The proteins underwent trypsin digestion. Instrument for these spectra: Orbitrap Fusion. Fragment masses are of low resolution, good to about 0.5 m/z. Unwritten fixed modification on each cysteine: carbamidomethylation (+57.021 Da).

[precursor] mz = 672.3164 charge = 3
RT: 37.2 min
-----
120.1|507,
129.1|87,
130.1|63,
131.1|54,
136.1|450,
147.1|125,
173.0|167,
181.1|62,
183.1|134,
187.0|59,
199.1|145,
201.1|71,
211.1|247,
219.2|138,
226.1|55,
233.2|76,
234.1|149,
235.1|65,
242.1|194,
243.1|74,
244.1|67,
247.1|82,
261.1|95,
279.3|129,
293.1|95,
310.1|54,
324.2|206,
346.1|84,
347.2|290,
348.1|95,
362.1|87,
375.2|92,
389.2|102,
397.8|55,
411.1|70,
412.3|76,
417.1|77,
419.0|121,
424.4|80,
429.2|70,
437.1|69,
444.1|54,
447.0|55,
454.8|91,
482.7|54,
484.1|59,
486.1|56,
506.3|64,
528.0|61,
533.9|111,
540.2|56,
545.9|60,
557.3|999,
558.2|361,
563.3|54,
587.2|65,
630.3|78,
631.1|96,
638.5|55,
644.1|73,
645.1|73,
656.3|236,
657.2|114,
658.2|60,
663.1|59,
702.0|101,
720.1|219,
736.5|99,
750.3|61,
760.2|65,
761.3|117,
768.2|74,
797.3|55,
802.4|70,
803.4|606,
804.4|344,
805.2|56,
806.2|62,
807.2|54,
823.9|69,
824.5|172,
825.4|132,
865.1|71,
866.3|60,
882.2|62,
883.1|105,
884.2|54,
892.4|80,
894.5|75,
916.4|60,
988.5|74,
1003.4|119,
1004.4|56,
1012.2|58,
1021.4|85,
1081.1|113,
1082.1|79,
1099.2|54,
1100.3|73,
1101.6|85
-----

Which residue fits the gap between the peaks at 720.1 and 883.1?
The gap equals 163.0 and corresponds to tyrosine (Y), which has a residue mass of 163.1.

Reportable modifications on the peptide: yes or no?
Modifications to report: none.

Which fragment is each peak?
y1 +K	147.1
y2 +S	234.1
y3 +I	347.2
y5 +PI	557.3
y5++	279.3
y6 +V	656.3
y7 +F	803.4
b2 +DG	173.0
b4 +MD	419.0
b7 +DDA	720.1
b8 +Y	883.1
b9 +E	1012.2
y1-H2O	129.1
y5-NH3	540.2
b6-H2O	631.1
b7-H2O	702.0
F immonium	120.1
Y immonium	136.1
y5 isotope	558.2
y6 isotope	657.2
y7 isotope	804.4
b8 isotope	884.2

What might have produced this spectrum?
1) DGMDDDAYESIFVPIISK (0.99)

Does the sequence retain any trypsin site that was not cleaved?
None were missed.

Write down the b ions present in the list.
b2, b4, b7, b8 and b9.

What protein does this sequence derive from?
Histone deacetylase HDAC1 (HDAC1, Q94517, Drosophila melanogaster), residues 228 to 245; the same sequence is also encoded elsewhere (other genes: 1).

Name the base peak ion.
At m/z 557.3: y5, corresponding to the last 5 residues (PIISK), charge 1+.